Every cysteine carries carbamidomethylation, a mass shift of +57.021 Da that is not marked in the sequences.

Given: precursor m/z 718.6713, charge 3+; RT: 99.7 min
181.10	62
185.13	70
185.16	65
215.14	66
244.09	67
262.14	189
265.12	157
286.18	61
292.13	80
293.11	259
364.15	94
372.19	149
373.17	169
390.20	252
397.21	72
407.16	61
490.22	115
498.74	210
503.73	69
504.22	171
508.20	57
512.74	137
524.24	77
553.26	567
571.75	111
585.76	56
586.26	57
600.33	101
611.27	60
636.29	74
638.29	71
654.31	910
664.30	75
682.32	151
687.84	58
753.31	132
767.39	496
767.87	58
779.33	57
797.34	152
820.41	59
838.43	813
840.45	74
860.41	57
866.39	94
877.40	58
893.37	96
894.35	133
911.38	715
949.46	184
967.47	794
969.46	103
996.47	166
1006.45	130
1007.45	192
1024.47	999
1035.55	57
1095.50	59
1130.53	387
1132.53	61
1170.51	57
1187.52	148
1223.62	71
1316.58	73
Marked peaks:
185.13 AL internal
215.14 TL internal
244.09 QD internal
262.14 y2
265.12 TY internal
286.18 ALT internal
292.13 YQ internal
293.11 YE internal
364.15 YEA internal
372.19 y3-H2O
373.17 y3-NH3
390.20 y3
407.16 YQD internal
503.73 b10-H2O++
504.22 b10-NH3++
508.20 TYQD internal
512.74 b10++
524.24 b5
553.26 y4
585.76 b11-NH3++
586.26 b11-NH3++ M+1
611.27 b6
636.29 y5-H2O
654.31 y5
664.30 b7-H2O
682.32 b7
767.39 y6
779.33 b8-H2O
797.34 b8
820.41 y7-H2O
838.43 y7
893.37 b9-H2O
894.35 b9-NH3
911.38 b9
949.46 y8-H2O
967.47 y8
996.47 a10
1006.45 b10-H2O
1024.47 b10
1130.53 y9
1170.51 b11-NH3
1187.52 b11
1316.58 b12
Interpretation: GTLDHSADNLYEALTYQDK 99%
Formula: C93H140N24O35 | Theoretical neutral mass: 2152.9913 Da | Share of listed intensity explained: 84% | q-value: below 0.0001 | Protein match: Oligopeptidase F (BATR1942_03410, A0ABM5LV82) | Location: 114-132 | Protein's organism: Bacillus atrophaeus | Precursor neutral mass: 2152.992 Da

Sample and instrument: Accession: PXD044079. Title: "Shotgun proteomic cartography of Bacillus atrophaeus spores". The biological material was derived from Bacillus atrophaeus ATCC 9372. The peptides come from proteins digested with trypsin. The peptides were measured on Q Exactive HF.